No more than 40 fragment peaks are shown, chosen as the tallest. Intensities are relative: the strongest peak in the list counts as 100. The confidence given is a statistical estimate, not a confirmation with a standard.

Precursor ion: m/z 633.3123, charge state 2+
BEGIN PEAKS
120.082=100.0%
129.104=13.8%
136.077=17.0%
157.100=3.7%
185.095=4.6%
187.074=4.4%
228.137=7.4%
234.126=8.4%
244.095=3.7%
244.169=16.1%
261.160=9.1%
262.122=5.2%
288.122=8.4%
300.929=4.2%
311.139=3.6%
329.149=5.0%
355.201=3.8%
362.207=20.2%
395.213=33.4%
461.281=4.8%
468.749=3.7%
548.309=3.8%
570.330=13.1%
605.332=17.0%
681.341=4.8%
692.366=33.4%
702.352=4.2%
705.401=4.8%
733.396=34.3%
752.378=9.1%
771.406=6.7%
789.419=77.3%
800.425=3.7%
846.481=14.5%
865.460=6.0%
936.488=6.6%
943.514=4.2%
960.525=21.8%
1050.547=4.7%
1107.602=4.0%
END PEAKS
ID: DSKDIQIFNEG
Posterior probability: 60%
Next best: none
Measured neutral mass: 1264.610 Da
Ions assigned: {"imm. F": 120.08, "y2-H2O": 187.07, "b7": 800.43}

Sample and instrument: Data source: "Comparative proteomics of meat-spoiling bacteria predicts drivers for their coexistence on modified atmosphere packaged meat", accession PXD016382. Sample conditions: material: bacterial cells; medium: meat simulation medium; time: exponential growth phase. Protease: trypsin. Fragmentation was carried out by HCD, with Q Exactive HF-X as the instrument.